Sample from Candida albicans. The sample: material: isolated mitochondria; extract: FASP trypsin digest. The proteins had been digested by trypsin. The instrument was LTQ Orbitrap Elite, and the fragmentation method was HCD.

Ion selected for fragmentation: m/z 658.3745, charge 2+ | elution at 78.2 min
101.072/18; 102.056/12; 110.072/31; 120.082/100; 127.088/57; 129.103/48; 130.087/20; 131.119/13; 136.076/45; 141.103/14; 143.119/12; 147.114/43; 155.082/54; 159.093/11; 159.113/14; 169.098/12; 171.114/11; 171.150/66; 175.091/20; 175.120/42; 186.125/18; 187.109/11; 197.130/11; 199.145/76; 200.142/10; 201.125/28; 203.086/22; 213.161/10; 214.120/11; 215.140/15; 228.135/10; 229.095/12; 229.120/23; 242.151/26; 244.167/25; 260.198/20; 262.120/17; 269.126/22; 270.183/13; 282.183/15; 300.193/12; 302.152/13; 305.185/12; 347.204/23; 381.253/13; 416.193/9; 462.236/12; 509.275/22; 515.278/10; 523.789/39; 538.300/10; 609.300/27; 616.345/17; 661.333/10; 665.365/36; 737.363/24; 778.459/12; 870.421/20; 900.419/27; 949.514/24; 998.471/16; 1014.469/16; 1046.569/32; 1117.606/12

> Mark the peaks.
147.11 -> y1 +K, 305.19 -> y3 +SA, 509.28 -> y5 +GF, 665.37 -> y7 +GV, 949.51 -> y10 +GNL, 1046.57 -> y11 +P, 523.79 -> y11^2+, 1117.61 -> y12 +A, 199.15 -> b2 +VV, 270.18 -> b3 +A, 538.30 -> b6 +PGN, 129.10 -> y1-H2O, 130.09 -> y1-NH3, 200.14 -> y2-H2O, 201.13 -> y2-NH3, 515.28 -> y11-NH3^2+, 171.15 -> a2, 214.12 -> internal GVG, 269.13 -> internal PGN, 120.08 -> imm F

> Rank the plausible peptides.
1) VVAPGNLGVGFSAK [0.99]

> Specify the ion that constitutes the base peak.
m/z 120.082, ion imm F, the immonium ion of phenylalanine.

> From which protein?
Uncharacterized protein (CAALFM_C108900WA, A0A1D8PEG9), residues 319 to 332.